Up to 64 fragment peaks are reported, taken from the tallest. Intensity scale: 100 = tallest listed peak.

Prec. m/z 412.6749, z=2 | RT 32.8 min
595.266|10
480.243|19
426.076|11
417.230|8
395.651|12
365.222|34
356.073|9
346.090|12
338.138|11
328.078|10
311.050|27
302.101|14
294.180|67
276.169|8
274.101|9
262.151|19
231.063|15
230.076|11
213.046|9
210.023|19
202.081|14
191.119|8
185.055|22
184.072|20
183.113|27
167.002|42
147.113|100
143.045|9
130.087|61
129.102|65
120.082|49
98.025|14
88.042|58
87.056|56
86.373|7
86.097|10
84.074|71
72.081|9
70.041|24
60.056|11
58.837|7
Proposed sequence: NDDDAFK, very strong
Mods: none
Formula: C34H49N9O15
Calculated monoisotopic mass: 823.3348 Da
Error: +0.5 ppm
Intensity explained: 51%
Bonds covered: 5 of 6
From protein: Ketol-acid reductoisomerase (NADP(+)) (ilvC, Q04M32)
Residues: 331-337
Protein's organism: Streptococcus pneumoniae
Observed mass: 823.335 Da
Annotated peaks: 147.113 -> y1; 294.180 -> y2; 129.102 -> y1-H2O; 130.087 -> y1-NH3; 87.056 -> a1; 120.082 -> immonium F; 365.222 -> y3; 480.243 -> y4; 202.081 -> a2; 346.090 -> internal DDD; 230.076 -> b2; 328.078 -> b3-NH3; 595.266 -> y5; 276.169 -> y2-H2O

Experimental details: Organisms in this study: Streptococcus pneumoniae TIGR4 and Streptococcus pneumoniae D39. The protease here was trypsin. Acquisition instrument: Q Exactive HF.